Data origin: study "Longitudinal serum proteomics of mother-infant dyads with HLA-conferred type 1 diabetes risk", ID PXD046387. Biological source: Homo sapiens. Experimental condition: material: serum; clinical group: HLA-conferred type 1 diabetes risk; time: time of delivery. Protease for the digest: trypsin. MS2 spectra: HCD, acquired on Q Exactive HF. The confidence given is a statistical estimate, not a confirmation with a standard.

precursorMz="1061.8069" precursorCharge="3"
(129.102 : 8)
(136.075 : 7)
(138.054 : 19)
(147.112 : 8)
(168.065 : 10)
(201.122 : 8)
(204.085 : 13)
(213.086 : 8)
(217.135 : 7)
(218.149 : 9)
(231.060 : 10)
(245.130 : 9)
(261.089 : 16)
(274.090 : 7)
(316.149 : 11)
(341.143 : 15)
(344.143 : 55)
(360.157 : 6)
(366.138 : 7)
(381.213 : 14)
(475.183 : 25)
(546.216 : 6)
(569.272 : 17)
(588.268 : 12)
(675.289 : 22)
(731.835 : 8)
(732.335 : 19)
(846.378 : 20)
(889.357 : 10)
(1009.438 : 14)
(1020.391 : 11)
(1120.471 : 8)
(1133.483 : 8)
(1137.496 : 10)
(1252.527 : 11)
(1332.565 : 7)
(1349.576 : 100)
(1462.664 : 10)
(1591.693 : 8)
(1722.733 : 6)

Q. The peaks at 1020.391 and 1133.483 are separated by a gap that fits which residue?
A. Measured gap 113.092 versus residue mass 113.084: a match to leucine or isoleucine (L/I).

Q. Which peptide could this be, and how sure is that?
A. DDIMLDEGMLQSLMELPDQYNYGMYAK (99%)

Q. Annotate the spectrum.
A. 129.102 y1-H2O | 136.075 imm(Y) | 147.112 y1 | 201.122 y2-NH3 | 213.086 int(PD) | 217.135 int(IM-CO) | 218.149 y2 | 231.060 b2 | 245.130 int(IM) | 261.089 int(ME) | 316.149 a3 | 341.143 int(PDQ) | 344.143 b3 | 360.157 int(DIM) | 381.213 y3 | 475.183 b4 | 569.272 y5 | 588.268 b5 | 675.289 y11²⁺ | 731.835 y12²⁺ | 732.335 y6 | 846.378 y7 | 889.357 b8 | 1009.438 y8 | 1020.391 b9 | 1120.471 y9-NH3 | 1133.483 b10 | 1137.496 y9 | 1252.527 y10 | 1349.576 y11 | 1462.664 y12 | 1591.693 y13 | 1722.733 y14

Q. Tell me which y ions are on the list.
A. y1, y2, y3, y5, y6, y7, y8, y9, y10, y11, y12, y13 and y14.

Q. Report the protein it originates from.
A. Complement component C8 alpha chain (C8A, P07357), residues 306 to 332.

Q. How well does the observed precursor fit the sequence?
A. The calculated m/z equals 1061.8058; accordingly, the error equals +1.0 ppm.

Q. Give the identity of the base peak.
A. m/z 1349.576 is assigned as y11, that is, the last 11 residues (PDQYNYGMYAK), charge 1+.